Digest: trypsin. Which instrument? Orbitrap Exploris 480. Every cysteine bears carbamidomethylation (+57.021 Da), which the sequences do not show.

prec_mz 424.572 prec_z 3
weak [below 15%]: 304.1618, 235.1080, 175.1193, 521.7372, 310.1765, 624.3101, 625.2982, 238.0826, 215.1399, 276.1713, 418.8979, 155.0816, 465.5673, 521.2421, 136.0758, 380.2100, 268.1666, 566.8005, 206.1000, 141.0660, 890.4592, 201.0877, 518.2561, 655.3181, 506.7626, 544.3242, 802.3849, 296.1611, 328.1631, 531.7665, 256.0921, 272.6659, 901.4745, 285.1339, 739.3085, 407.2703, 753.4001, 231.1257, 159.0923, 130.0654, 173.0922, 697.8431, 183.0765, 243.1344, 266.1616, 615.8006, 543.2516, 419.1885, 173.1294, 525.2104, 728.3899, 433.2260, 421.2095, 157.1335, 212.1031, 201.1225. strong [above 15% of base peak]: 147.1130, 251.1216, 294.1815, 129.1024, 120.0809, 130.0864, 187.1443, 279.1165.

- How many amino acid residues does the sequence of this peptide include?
  10 amino acid residues.

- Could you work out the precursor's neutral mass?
  1270.694 Da [(m/z − 1.00728) × 3].

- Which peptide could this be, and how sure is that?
  KLEEEVHFLK
Conf.: strong

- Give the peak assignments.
  120.0809 [immonium F]; 129.1024 [y1-H2O]; 130.0864 [y1-NH3]; 147.1130 [y1]; 272.6659 [y4²⁺]; 407.2703 [y3]; 418.8979 [prec-NH3³⁺]; 433.2260 [b7²⁺]; 506.7626 [b8²⁺]; 544.3242 [y4]; 728.3899 [b6]; 901.4745 [y7]

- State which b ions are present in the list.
  b6, b7 and b8.